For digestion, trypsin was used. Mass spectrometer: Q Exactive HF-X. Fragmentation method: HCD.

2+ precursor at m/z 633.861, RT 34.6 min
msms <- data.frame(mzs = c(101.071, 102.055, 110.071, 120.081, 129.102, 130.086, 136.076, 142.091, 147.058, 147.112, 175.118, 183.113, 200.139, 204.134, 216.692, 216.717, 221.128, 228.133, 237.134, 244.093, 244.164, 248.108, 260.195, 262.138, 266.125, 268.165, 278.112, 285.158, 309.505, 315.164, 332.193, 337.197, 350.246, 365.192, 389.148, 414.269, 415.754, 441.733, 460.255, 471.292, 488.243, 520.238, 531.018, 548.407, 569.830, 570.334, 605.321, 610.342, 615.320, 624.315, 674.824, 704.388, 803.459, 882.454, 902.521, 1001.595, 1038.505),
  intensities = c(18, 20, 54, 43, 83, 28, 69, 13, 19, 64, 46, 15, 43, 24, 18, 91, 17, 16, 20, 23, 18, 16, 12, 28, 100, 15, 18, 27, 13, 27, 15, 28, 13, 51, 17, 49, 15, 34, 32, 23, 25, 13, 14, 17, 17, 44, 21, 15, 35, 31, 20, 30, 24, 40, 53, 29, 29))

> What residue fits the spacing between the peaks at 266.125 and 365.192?
It works out to 99.067, which fits valine (V) (residue mass 99.068).

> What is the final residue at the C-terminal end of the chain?
Lysine, i.e. K.

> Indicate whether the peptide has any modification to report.
Modifications to report: none.

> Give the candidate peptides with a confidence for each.
AGHVVVVSSVQGK
Probability: 99%
Lower-ranked matches: -

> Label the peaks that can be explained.
y1 at 147.112; y2 at 204.134; y3 at 332.193; y6 at 605.321; y7 at 704.388; y8 at 803.459; y9 at 902.521; y10 at 1001.595; y11^2 at 569.830; b3 at 266.125; b4 at 365.192; y1-H2O at 129.102; y1-NH3 at 130.086; y3-NH3 at 315.164; a2 at 101.071; a4 at 337.197; H immonium at 110.071